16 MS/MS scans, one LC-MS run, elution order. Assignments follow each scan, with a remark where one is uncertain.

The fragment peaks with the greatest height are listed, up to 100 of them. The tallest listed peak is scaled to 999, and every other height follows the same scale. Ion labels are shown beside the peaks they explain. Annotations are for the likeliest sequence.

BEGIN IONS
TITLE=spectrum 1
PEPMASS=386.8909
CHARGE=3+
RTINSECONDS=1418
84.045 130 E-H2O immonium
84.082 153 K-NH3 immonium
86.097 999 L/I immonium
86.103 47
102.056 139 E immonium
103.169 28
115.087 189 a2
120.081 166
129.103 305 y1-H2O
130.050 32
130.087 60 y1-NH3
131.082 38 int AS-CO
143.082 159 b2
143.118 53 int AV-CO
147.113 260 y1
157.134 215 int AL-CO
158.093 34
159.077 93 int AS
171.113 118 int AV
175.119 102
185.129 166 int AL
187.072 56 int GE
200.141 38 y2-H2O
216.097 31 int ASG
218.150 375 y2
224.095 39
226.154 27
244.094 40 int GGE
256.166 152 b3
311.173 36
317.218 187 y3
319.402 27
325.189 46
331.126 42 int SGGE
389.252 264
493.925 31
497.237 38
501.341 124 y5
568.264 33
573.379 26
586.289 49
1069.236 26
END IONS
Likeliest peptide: AALASGGELAVAK with an M+1 precursor (99%)
Calculated monoisotopic mass: 1156.6452 Da
Measured neutral mass: 1157.651 Da (M+1 peak)

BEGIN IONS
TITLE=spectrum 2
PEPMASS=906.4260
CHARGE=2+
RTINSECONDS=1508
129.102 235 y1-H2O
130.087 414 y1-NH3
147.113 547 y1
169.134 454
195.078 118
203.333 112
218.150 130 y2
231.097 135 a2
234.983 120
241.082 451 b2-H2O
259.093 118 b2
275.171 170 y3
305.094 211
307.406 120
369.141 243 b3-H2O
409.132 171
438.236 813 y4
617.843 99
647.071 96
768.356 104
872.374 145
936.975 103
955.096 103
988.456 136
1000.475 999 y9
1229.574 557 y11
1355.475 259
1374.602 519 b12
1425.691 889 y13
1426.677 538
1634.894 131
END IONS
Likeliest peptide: EEQPVTQPISQDYGAK with a sodium ion in place of a proton (+21.982 Da); the site is not settled (90%)
Measured neutral mass: 1810.837 Da

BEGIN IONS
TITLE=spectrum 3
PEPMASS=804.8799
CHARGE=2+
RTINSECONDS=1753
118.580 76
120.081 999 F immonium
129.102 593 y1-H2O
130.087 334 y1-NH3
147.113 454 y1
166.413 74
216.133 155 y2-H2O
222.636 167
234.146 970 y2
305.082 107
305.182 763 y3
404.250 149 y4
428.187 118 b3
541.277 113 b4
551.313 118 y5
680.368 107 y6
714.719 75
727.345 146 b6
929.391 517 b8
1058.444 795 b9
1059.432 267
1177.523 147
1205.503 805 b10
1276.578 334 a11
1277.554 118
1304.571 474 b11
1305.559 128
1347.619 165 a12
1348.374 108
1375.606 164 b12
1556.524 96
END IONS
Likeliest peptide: [Formyl]-RNELGESDEFVASK (65%)
Measured neutral mass: 1607.745 Da

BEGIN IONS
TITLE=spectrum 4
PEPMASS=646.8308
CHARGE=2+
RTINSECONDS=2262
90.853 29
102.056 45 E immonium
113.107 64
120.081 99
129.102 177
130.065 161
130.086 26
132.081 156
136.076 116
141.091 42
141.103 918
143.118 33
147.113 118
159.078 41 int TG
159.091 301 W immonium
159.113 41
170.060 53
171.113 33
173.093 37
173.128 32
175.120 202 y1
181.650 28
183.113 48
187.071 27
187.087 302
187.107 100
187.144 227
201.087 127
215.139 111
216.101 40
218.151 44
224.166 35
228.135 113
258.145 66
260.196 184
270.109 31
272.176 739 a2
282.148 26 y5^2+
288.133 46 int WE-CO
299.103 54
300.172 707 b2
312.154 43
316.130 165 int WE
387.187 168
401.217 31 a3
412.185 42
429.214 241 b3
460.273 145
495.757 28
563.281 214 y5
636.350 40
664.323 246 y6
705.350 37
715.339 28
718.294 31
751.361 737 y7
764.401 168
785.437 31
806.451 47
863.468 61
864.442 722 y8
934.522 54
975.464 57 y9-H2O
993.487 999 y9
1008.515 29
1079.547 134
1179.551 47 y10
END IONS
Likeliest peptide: LWELSTGTT[Formyl]TR (30%); else LWELSTGTTT[Formyl]R (30%); else LWELSTGT[Formyl]TTR (30%)
The fragments leave the site open.
Measured neutral mass: 1291.647 Da

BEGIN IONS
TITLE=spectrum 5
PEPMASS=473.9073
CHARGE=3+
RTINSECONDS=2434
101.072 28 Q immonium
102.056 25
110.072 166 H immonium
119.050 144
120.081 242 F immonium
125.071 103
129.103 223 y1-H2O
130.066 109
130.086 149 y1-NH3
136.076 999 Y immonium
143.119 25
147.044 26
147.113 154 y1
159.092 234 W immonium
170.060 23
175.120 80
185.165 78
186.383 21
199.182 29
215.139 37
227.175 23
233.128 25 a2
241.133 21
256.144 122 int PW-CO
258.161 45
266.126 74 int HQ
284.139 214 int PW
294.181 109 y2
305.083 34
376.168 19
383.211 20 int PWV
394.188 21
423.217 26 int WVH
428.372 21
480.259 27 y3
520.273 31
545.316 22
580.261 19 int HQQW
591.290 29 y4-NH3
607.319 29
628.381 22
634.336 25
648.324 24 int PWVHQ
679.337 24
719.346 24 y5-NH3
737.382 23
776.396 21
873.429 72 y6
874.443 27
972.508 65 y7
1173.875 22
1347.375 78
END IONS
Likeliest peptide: YPWVHQQWFK with an M+1 precursor (99%)
Calculated monoisotopic mass: 1417.6931 Da
Measured neutral mass: 1418.700 Da (M+1 peak)

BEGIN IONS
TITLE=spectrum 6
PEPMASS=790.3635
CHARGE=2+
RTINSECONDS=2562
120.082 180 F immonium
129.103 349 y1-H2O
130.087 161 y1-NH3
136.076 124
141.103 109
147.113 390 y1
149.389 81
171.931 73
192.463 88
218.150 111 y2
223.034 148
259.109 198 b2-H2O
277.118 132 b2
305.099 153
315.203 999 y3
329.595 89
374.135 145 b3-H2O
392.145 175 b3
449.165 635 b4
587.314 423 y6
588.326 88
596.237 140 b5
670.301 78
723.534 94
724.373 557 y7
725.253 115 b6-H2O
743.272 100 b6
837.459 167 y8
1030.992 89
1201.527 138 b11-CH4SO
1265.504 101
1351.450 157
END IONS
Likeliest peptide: [Formyl]-FTDGFM[Oxidation]IHSGQPAK (90%)
Calculated monoisotopic mass: 1578.7137 Da
Measured neutral mass: 1578.712 Da

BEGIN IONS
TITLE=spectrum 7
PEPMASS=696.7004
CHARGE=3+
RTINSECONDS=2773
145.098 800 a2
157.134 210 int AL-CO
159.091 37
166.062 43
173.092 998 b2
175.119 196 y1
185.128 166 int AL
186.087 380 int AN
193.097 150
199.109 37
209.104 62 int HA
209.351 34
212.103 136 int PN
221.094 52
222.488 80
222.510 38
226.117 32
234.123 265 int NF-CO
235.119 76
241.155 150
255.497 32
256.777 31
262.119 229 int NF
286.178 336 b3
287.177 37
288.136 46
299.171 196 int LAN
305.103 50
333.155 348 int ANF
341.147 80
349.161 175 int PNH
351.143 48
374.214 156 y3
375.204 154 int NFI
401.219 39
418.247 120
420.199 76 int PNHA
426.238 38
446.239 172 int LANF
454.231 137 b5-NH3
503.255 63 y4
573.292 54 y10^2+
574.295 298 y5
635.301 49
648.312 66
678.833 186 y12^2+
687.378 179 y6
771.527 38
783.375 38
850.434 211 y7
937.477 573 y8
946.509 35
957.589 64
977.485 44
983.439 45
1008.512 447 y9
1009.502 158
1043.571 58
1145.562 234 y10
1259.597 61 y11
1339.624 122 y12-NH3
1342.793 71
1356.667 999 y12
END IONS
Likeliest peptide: TALANFIPNHASYLAEAQR with an M+1 precursor (95%)
Calculated monoisotopic mass: 2086.0596 Da
Measured neutral mass: 2087.079 Da (M+1 peak)

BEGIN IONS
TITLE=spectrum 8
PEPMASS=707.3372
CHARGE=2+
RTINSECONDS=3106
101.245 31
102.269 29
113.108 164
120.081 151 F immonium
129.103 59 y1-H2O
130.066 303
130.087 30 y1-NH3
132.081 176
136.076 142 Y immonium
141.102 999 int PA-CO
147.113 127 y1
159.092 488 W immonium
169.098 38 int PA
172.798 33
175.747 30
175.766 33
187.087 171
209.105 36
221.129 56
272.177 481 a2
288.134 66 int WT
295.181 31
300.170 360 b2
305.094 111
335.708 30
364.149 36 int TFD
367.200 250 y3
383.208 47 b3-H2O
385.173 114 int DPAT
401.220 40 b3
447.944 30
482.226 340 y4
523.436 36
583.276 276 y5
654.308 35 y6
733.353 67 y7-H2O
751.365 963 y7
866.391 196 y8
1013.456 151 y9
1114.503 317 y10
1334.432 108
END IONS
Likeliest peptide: IWTFDPATN[Deamidated]GYK (99%)
Calculated monoisotopic mass: 1412.6612 Da
Measured neutral mass: 1412.660 Da

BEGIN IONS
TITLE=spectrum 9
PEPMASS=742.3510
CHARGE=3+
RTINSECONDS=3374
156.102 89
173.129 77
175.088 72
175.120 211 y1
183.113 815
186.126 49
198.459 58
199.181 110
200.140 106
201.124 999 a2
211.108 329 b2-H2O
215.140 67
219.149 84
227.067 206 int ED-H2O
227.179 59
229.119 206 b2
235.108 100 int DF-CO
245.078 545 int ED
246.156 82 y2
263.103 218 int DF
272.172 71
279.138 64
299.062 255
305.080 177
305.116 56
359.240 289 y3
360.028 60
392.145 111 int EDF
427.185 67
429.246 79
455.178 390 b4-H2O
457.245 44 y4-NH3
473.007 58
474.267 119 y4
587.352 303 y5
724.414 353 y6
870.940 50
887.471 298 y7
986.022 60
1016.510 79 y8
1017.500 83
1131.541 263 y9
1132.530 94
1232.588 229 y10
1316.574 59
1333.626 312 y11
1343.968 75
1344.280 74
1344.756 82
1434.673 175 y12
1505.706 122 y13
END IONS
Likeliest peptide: EVEDFVATTTDEYHLDLAR with an M+1 precursor (99%)
Calculated monoisotopic mass: 2223.0332 Da
Measured neutral mass: 2224.031 Da (M+1 peak)

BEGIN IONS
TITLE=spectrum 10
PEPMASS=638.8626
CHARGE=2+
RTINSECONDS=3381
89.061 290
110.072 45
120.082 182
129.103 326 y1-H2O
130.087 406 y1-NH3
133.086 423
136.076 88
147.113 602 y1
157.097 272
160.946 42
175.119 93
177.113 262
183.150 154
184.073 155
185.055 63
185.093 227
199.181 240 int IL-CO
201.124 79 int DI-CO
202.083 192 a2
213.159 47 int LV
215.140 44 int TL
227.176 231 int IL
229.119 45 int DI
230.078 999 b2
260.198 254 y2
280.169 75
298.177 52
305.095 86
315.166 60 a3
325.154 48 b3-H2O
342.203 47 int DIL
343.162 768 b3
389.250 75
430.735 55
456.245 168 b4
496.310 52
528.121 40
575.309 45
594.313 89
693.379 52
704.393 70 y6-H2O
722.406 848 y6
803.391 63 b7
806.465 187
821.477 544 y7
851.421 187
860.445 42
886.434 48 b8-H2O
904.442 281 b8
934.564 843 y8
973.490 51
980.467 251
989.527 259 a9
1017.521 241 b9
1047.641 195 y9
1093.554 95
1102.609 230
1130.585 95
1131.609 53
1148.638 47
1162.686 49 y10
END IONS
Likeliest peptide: NDILVPETLLK with a sodium ion in place of a proton (+21.982 Da); the site is not settled (90%)
Measured neutral mass: 1275.711 Da

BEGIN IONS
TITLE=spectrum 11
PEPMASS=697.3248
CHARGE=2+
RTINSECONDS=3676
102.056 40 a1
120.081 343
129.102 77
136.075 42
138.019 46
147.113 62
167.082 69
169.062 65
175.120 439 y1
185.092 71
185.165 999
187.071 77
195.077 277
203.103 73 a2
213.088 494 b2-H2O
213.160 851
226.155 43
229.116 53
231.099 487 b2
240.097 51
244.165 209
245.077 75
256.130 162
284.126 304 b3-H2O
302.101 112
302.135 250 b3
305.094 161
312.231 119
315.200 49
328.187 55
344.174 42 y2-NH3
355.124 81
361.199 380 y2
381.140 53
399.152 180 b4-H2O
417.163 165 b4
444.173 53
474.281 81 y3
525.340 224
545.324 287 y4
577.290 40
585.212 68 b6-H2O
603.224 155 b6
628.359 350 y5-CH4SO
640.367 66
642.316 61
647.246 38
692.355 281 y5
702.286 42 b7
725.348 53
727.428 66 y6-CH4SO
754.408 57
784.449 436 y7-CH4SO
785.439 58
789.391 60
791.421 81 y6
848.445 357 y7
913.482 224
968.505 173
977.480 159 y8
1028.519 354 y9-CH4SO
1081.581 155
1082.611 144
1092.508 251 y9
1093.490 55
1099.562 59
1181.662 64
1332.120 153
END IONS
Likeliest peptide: [Formyl]-TTADEGVM[Oxidation]ALWR (85%)
Calculated monoisotopic mass: 1392.6344 Da
Measured neutral mass: 1392.635 Da

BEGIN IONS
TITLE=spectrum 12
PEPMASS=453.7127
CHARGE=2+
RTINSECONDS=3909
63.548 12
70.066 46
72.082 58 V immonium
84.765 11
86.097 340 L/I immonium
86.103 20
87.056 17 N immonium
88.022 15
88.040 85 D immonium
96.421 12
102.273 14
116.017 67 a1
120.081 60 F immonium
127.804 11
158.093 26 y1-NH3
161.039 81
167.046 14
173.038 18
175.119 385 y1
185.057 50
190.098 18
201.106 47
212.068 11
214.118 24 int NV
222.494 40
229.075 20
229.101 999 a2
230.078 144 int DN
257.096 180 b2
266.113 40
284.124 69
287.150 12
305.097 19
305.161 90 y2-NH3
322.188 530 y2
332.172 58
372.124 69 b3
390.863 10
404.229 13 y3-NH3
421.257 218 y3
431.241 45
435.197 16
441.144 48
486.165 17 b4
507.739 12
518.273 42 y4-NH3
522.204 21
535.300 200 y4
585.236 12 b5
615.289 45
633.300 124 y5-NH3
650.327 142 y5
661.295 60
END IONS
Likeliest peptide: C[Pyro-carbamidomethyl]LDNVFR (75%)
Measured neutral mass: 905.411 Da

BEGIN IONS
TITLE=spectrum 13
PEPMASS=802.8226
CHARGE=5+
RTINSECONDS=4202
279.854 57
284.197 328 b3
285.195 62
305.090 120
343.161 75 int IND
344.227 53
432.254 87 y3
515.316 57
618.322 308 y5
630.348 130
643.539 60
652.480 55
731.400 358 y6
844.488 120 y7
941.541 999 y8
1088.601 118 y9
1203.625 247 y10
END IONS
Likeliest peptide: LIGLSANTLGSHEGWINDIKDVTGSQVDFPIIADKER with an M+1 precursor (50%)
Measured neutral mass: 4009.077 Da (M+1 peak)

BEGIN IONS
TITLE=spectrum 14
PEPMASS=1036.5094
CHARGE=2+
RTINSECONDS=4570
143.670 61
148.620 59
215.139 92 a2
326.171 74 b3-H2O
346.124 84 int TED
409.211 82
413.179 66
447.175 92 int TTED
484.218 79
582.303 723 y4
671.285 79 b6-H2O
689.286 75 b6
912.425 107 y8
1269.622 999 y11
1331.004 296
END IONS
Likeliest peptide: ELTTEDIPFIGGTDPYFR with an M+1 precursor (60%)
Measured neutral mass: 2071.004 Da (M+1 peak)

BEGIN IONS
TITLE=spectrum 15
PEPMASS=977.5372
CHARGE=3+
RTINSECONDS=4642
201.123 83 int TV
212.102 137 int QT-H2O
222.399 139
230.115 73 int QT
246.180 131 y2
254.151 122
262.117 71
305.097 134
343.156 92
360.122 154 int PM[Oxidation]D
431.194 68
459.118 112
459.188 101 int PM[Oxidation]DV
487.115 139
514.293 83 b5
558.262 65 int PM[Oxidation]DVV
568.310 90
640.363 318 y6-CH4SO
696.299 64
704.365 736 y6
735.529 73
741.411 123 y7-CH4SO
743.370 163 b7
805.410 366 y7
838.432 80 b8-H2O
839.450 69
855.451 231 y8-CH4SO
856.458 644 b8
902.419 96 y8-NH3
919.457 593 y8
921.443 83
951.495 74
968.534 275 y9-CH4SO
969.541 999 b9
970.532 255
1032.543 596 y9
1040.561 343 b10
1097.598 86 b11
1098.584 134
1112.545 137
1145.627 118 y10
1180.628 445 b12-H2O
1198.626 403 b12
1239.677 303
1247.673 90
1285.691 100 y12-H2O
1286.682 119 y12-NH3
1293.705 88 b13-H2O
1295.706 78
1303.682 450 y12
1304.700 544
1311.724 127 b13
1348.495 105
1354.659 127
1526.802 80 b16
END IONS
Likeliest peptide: KGQTVNDIIAGTIGGTVGTLLNTPM[Oxidation]DVVK with an M+2 precursor (99%)
Calculated monoisotopic mass: 2927.5638 Da
Measured neutral mass: 2929.590 Da (M+2 peak)

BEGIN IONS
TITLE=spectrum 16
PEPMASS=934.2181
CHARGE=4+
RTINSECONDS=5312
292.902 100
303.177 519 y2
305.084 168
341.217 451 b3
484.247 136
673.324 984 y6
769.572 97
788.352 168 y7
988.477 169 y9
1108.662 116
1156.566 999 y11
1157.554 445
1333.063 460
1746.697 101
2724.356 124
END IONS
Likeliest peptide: LQVLGPEFTPNYTNEFLDWALQPASIDPTGDQR with an M+1 precursor (55%)
Measured neutral mass: 3732.843 Da (M+1 peak)

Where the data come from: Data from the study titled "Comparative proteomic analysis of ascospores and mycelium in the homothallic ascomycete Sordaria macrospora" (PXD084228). organism=Sordaria macrospora. Mycelium (liquid SWG, 4 days) or ascospores (solid SWG, 9-12 days) ground in liquid nitrogen, lysed; 12% SDS-PAGE lanes cut into 6 slices, in-gel digestion, C18 STAGE tips; nanoLC C18 on Q Exactive HF, data-dependent top-10 HCD. The sample: genotype: wild type; medium: SWG medium. Digested with trypsin. Measured on Q Exactive HF (HCD).